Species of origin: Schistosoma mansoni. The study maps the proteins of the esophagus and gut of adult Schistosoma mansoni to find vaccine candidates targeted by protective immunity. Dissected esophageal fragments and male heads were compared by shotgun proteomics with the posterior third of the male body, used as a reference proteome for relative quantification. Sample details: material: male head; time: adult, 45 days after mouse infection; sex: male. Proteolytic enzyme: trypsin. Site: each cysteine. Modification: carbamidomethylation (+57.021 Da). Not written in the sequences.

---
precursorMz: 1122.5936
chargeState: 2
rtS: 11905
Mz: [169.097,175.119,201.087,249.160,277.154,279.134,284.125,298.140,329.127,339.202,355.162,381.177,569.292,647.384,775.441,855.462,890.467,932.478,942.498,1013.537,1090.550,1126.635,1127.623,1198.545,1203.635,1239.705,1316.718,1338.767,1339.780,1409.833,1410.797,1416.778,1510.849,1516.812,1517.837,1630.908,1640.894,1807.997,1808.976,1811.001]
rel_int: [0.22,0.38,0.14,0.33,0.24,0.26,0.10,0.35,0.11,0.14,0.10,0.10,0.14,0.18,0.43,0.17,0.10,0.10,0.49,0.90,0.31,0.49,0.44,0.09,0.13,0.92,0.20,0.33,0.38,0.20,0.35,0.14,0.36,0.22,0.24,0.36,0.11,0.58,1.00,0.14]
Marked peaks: {"y1+ +R": 175.119, "y6+": 855.462, "y7+ +S": 942.498, "y8+ +A": 1013.537, "y9+ +L": 1126.635, "y10+ +L": 1239.705, "y11+ +V": 1338.767, "y12+ +A": 1409.833, "y13+ +T": 1510.849, "y16+ +PAE": 1807.997, "b2+ +IY": 277.154, "a2+": 249.160, "int(PA)": 169.097, "int(AE)": 201.087, "int(PAE)": 298.140, "int(CPA)": 329.127, "int(PAETAV)": 569.292, "y11+ isotope": 1339.780}
Call: IYCPAETAVLLASYQYLIR (firm, 99%)
Modifications: only the fixed ones
Formula: C104H162N24O29S
Error: +2.9 ppm
Share of listed intensity explained: 56%
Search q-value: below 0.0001
Source protein: Putative merlin/moesin/ezrin/radixin (G4VND1)
Taxon: Schistosoma mansoni
Precursor neutral mass: 2243.173 Da